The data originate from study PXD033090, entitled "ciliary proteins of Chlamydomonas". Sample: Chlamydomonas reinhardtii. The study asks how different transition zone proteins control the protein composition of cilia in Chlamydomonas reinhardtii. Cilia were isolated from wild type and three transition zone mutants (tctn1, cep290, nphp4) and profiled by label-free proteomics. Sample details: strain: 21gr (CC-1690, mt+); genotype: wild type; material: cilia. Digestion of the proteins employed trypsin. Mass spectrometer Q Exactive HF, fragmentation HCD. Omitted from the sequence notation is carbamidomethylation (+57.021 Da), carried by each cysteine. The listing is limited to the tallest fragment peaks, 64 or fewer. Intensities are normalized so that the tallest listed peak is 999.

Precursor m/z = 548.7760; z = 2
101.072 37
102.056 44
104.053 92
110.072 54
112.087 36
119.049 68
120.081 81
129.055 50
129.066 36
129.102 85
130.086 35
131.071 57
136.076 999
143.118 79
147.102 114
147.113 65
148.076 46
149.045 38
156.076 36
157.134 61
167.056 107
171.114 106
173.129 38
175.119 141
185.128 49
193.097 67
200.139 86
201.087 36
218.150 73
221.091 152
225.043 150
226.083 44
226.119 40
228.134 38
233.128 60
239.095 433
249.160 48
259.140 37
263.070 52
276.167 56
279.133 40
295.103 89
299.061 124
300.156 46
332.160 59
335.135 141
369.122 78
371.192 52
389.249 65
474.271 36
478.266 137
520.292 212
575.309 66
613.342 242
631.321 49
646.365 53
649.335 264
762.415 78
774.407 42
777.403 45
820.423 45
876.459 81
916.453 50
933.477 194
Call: YGNLEMITR (confidence 0.99)
Calculated monoisotopic mass: 1095.5383 Da; Mass error: -0.8 ppm; Share of listed intensity explained: 46%; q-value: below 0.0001; Protein: Uncharacterized protein (CHLRE_17g702250v5, A0A2K3CP03); Position in protein: 50-58; Organism: Chlamydomonas reinhardtii; Order not shown by the fragments: none
Fragment annotation:
mz,ion
175.119,y1
276.167,y2
389.249,y3
520.292,y4
649.335,y5
762.415,y6
876.459,y7
933.477,y8
221.091,b2
335.135,b3
259.140,y2-NH3
631.321,y5-H2O
916.453,y8-NH3
193.097,a2
200.139,NL-CO internal
228.134,NL internal
102.056,immonium E
104.053,immonium M
112.087,immonium R-NH3
136.076,immonium Y